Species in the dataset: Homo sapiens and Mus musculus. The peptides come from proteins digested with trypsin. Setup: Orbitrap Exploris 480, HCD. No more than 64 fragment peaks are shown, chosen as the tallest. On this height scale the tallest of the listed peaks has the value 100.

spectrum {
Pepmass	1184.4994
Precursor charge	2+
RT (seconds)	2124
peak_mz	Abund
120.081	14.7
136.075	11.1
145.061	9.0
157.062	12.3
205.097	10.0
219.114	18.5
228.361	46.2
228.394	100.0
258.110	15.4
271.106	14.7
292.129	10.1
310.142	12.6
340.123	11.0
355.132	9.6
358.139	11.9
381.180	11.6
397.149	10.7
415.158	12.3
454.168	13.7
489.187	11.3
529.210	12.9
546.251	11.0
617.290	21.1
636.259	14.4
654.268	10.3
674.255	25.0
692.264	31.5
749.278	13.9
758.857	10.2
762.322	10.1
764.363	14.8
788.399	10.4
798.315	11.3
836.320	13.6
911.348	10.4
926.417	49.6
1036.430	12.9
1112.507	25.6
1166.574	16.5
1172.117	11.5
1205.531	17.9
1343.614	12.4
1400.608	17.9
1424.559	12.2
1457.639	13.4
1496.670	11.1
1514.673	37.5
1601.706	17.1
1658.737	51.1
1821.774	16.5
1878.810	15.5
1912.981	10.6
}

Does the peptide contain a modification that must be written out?
Modifications to report: none.

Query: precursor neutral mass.
Applying (m/z − 1.00728) × 2 yields 2366.984 Da.

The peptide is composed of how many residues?
It contains 29 residues.

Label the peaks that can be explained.
310.142	y3
381.180	y4
654.268	y7
798.315	y9
926.417	y10
1112.507	y12
1343.614	y15
1400.608	y16
1457.639	y17
1514.673	y18
1601.706	y19
1658.737	y20
1821.774	y21
1878.810	y22
911.348	b12
145.061	y2-H2O
292.129	y3-H2O
636.259	y7-H2O
1496.670	y18-H2O
271.106	b4-H2O
358.139	b5-H2O
415.158	b6-H2O
529.210	b8-H2O
692.264	b9-H2O
749.278	b10-H2O
836.320	b11-H2O
1424.559	b19-H2O
205.097	internal-FG
219.114	internal-AF
258.110	internal-GEA
120.081	Imm-F
136.075	Imm-Y

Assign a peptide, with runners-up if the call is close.
GGSSSGGGYGSGGGGSSSVKGSSGEAFGS 0.99